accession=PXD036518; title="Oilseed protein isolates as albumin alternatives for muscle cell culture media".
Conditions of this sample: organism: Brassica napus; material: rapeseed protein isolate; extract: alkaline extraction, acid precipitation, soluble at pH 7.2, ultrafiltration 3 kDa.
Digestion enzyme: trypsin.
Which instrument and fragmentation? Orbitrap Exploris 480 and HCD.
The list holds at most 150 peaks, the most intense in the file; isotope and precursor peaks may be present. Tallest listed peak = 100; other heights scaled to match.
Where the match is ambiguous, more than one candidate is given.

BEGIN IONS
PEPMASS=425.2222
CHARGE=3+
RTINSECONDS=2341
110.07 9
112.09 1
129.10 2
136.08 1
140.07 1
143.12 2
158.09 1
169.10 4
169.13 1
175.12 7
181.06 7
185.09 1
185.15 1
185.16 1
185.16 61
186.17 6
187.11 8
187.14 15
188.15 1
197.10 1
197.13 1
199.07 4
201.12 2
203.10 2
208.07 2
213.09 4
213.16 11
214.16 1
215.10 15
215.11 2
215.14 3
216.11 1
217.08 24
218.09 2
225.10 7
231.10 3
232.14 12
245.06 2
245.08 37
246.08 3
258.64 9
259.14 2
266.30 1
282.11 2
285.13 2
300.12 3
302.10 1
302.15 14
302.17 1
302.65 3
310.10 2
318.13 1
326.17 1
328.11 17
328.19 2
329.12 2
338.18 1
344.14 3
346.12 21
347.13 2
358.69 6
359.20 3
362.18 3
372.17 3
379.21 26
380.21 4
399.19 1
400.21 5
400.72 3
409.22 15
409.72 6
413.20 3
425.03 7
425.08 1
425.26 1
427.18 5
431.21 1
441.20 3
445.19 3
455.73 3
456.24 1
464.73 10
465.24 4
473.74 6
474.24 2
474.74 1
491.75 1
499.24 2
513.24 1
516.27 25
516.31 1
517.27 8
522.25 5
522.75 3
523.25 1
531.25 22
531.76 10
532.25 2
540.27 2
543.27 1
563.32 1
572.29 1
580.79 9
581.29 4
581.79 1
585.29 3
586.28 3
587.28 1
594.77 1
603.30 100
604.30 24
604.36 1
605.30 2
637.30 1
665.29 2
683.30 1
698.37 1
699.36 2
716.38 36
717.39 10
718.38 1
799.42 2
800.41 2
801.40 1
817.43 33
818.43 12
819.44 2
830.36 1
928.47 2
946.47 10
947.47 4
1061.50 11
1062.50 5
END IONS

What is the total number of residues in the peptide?
11 residues in total.

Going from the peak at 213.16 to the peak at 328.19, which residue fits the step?
The difference is 115.03, which corresponds to aspartate (D), residue mass 115.03.

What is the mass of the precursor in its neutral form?
Computed: 1272.645 Da. Method: (m/z − 1.00728) × 3.

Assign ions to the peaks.
  175.12 y1 +R
  232.14 y2 +G
  379.21 y3 +F
  516.27 y4 +H
  258.64 y4 2+
  603.30 y5 +S
  302.15 y5 2+
  716.38 y6 +I
  358.69 y6 2+
  817.43 y7 +T
  409.22 y7 2+
  946.47 y8 +E
  473.74 y8 2+
  1061.50 y9 +D
  531.25 y9 2+
  580.79 y10 2+ +V
  213.16 b2 +IV
  328.19 b3 +D
  158.09 y1-NH3
  215.11 y2-NH3
  362.18 y3-NH3
  499.24 y4-NH3
  585.29 y5-H2O
  698.37 y6-H2O
  699.36 y6-NH3
  799.42 y7-H2O
  800.41 y7-NH3
  400.21 y7-H2O 2+
  928.47 y8-H2O
  464.73 y8-H2O 2+
  522.25 y9-H2O 2+
  540.27 b5-H2O
  185.16 a2
  187.11 int VD-CO
  187.14 int TI-CO
  197.10 int SH-CO
  197.13 int TI-H2O
  201.12 int IS
  203.10 int ET-CO
  213.09 int ET-H2O
  215.10 int VD
  215.14 int TI
  217.08 int DE-CO
  225.10 int SH
  231.10 int ET
  245.08 int DE
  285.13 int HF
  302.17 int TIS
  328.11 int DET-H2O
  338.18 int ISH
  344.14 int VDE
  346.12 int DET
  372.17 int SHF
  431.21 int ETIS
  445.19 int VDET
  110.07 Imm-H
  112.09 Imm-R-NH3
  186.17 a2 M+1
  188.15 int TI-CO M+1
  214.16 b2 M+1
  216.11 int VD M+1
  218.09 int DE-CO M+1
  246.08 int DE M+1
  259.14 y4 2+ M+1
  302.65 y5 2+ M+1
  329.12 int DET-H2O M+1
  347.13 int DET M+1
  359.20 y6 2+ M+1
  380.21 y3 M+1
  400.72 y7-H2O 2+ M+1
  409.72 y7 2+ M+1
  465.24 y8-H2O 2+ M+1
  474.24 y8 2+ M+1
  474.74 y8 2+ M+2
  517.27 y4 M+1
  522.75 y9-H2O 2+ M+1
  523.25 y9-H2O 2+ M+2
  531.76 y9 2+ M+1
  532.25 y9 2+ M+2
  581.29 y10 2+ M+1
  581.79 y10 2+ M+2
  604.30 y5 M+1
  605.30 y5 M+2
  717.39 y6 M+1
  718.38 y6 M+2
  818.43 y7 M+1
  819.44 y7 M+2
  947.47 y8 M+1
  1062.50 y9 M+1

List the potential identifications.
IVDETISHFGR - 99%

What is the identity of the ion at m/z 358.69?
Ion: y6 2+. m/z: 358.69. Corresponds to the last 6 residues (ISHFGR), charge 2+.

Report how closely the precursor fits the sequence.
The mass error is -1.2 ppm, as the calculated m/z is 425.2227.

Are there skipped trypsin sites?
None.

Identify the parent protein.
Short-chain dehydrogenase reductase (A4US35, Brassica napus), residues 115 to 125 (shared; other genes: 6).